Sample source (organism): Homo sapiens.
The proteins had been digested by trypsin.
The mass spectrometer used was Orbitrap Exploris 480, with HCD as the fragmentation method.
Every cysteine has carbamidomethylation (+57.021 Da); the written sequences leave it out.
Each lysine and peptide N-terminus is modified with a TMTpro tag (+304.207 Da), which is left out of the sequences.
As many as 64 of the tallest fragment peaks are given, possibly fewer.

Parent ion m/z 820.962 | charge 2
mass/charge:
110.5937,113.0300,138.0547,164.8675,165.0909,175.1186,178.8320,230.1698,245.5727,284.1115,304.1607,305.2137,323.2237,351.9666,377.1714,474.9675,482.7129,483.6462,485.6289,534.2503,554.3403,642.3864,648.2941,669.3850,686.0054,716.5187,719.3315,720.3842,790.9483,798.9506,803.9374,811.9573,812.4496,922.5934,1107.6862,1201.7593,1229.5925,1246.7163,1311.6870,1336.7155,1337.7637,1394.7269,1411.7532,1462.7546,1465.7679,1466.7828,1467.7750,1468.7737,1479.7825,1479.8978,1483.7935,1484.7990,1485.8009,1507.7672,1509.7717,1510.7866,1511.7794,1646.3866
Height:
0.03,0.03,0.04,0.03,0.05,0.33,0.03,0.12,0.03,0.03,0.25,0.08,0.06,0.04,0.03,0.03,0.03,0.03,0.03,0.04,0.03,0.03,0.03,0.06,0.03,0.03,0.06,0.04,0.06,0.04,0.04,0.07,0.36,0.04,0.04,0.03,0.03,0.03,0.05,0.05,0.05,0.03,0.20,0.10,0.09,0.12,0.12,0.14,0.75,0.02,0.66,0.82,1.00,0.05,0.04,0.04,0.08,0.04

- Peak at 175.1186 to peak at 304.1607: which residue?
  Subtraction gives 129.0421, which matches the residue mass of glutamate (E) (129.0426).

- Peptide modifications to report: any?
  No, none to report.

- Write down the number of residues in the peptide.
  It has 9 residues.

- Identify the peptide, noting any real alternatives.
  1) GKQANTEER | 98%

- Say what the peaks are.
    175.1186 y1
  304.1607 y2
  534.2503 y4
  648.2941 y5
  719.3315 y6
  922.5934 b3
  554.3403 b5(2+)
  1337.7637 b7
  669.3850 b7(2+)
  811.9573 prec-H2O(2+)
  812.4496 prec-NH3(2+)
  305.2137 tag ion